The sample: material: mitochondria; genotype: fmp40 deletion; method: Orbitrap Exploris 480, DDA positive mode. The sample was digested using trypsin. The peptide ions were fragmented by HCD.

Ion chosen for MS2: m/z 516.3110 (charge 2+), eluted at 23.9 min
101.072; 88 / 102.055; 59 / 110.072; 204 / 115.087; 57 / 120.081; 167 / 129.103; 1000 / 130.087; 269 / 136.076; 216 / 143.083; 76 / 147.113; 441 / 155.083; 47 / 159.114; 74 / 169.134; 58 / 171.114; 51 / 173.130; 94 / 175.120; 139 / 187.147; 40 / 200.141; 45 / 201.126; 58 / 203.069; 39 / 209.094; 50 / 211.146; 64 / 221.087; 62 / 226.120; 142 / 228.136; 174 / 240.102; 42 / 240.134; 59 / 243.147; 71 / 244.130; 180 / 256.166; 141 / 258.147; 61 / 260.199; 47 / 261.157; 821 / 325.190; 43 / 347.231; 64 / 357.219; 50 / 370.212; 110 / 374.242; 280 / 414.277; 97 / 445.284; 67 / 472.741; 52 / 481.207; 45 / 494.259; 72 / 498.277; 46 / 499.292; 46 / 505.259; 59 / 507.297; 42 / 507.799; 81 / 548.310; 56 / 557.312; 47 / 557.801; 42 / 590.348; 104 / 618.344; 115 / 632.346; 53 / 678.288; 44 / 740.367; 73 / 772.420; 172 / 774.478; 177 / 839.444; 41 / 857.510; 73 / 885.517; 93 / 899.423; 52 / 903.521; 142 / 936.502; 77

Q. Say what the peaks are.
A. 129.103 is y1-18; 147.113 is y1; 130.087 is y1-17; 774.478 is y7; 772.420 is b7; 903.521 is y8; 885.517 is b8; 507.799 is precursor-17(2+); 857.510 is a8; 347.231 is y3; 258.147 is b2; 102.055 is imm E; 240.134 is b2-18; 260.199 is y2

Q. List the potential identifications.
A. KESNLLSIK (prob. 0.98)

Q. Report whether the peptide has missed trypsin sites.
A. Missed after K1; count 1.

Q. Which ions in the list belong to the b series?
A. b2, b7 and b8.